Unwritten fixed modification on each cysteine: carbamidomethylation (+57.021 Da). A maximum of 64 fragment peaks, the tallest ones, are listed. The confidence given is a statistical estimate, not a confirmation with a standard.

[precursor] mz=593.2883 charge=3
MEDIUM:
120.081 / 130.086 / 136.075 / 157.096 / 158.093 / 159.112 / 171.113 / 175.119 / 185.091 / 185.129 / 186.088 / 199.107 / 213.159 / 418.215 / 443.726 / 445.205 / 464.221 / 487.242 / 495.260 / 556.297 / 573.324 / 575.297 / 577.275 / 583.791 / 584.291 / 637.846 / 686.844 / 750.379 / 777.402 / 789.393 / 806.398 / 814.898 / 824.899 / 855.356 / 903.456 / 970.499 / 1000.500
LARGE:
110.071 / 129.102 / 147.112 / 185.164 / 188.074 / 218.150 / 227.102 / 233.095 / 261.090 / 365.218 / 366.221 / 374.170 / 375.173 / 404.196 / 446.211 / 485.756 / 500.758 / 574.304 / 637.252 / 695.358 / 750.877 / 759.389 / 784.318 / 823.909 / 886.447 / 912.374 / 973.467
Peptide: MEQDEYALRSHSLAK (99%)
Modifications: none
Formula: C75H120N22O26S
Calculated monoisotopic mass: 1776.8465 Da
Error: -1.9 ppm
Observed mass: 1776.843 Da
Order not shown by the fragments: Y6-L13
Fragment annotation: 147.112 is y1; 129.102 is y1-H2O; 759.389 is y13 2+; 823.909 is y14 2+; 233.095 is a2; 750.877 is y13-NH3 2+; 695.358 is y12 2+; 218.150 is y2; 261.090 is b2; 110.071 is H immonium; 130.086 is y1-NH3; 814.898 is y14-H2O 2+; 750.379 is y13-H2O 2+; 136.075 is Y immonium; 637.846 is y11 2+; 573.324 is y10 2+; 686.844 is y12-NH3 2+

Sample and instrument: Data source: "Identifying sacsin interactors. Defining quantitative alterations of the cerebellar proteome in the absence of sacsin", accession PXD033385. The study covers Homo sapiens and Mus musculus. Experimental condition: strain: C57BL/6; material: cerebellum; genotype: wild type; extract: whole tissue lysate (8 M urea); method: Orbitrap Exploris 480. Proteins were proteolysed with trypsin. The fragmentation method was HCD.